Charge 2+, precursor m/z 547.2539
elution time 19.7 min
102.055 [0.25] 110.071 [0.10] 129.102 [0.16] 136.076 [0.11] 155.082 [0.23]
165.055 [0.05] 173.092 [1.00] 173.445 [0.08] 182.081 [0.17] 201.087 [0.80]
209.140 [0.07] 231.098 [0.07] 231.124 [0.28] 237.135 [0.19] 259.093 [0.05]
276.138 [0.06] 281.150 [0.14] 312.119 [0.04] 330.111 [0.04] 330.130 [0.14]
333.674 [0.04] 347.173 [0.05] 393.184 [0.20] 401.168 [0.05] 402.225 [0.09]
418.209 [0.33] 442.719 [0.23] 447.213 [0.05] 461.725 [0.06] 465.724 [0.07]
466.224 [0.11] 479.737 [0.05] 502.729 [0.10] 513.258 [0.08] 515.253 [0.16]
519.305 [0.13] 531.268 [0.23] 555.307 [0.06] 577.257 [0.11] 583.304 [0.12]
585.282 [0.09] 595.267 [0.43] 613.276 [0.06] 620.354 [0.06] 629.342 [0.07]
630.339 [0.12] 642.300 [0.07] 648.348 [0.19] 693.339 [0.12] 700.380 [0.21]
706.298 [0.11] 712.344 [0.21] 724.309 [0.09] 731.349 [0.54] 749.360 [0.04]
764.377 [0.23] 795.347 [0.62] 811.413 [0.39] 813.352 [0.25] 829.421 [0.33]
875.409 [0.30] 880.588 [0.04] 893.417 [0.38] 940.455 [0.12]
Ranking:
1. AEEAM[Oxidation]KHVY | 0.99
Modifications: oxidation on M5
Formula: C47H72N12O16S
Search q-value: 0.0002
Residues whose order the peaks leave open: A1-E2, M5-K6
Assignments: [(102.055, "Imm-E"), (110.071, "Imm-H"), (136.076, "Imm-Y"), (173.092, "a2"), (182.081, "y1"), (201.087, "b2"), (209.140, "internal HV-CO"), (231.098, "internal EE-CO"), (237.135, "internal HV"), (259.093, "internal EE"), (276.138, "internal M[Oxidation]K"), (281.150, "y2"), (312.119, "b3-H2O"), (330.130, "b3"), (347.173, "y5++"), (401.168, "b4"), (418.209, "y3"), (447.213, "y7++"), (502.729, "y8-H2O++"), (515.253, "p-CH4SO++"), (629.342, "y5-CH4SO"), (693.339, "y5"), (700.380, "y6-CH4SO"), (749.360, "b7-CH4SO"), (764.377, "y6"), (795.347, "b7-H2O"), (813.352, "b7"), (829.421, "y7-CH4SO"), (875.409, "y7-H2O"), (893.417, "y7")]

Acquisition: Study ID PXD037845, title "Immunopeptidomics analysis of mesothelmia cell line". Sample organism: Homo sapiens. Protease digestion: not performed. MS instrument: Orbitrap Fusion.